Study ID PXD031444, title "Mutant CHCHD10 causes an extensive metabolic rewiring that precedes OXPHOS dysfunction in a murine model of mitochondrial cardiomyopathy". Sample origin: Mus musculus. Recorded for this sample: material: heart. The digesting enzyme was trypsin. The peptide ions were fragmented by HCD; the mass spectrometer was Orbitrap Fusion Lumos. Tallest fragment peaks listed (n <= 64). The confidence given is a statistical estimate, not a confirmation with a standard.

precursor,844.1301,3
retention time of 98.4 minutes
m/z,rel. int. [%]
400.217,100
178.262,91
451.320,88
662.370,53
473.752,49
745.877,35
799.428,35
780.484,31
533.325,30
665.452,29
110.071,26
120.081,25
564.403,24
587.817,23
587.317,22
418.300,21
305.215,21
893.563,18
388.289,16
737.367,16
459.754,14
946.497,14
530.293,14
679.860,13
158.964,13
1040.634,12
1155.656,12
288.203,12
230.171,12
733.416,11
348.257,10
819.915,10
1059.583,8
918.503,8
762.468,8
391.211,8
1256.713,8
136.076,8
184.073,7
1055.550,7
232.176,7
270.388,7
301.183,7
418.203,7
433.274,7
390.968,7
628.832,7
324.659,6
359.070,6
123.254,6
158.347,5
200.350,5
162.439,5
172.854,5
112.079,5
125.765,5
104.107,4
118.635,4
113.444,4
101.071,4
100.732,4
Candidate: [TMTpro]-LN[Deamidated]EHFLNTTDFLDTIK[TMTpro] - very high, 99%
Modifications: a TMTpro tag on the N-terminus, deamidation on N2 and a TMTpro tag on K16 | Formula: C103[13C]14H182N22[15N]4O35 | Mass error: +2.9 ppm | Share of listed intensity explained: 69% | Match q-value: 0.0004 | From protein: Isocitrate dehydrogenase [NADP], mitochondrial (Idh2, P54071) | Location: 427-442 | Taxon: Mus musculus | Precursor neutral mass: 2529.368 Da
Peaks accounted for:
451.32 → y1
564.40 → y2
665.45 → y3
780.48 → y4
893.56 → y5
1040.63 → y6
1155.66 → y7
1256.71 → y8
418.30 → b1
533.33 → b2
662.37 → b3
799.43 → b4
400.22 → b4^2
946.50 → b5
473.75 → b5^2
1059.58 → b6
530.29 → b6^2
587.32 → b7^2
745.88 → b10^2
762.47 → y4-H2O
391.21 → b4-H2O^2
628.83 → b8-H2O^2
737.37 → b10-NH3^2
918.50 → a5
110.07 → H immonium
120.08 → F immonium
305.22 → intact tag
587.82 → b7^2 isotope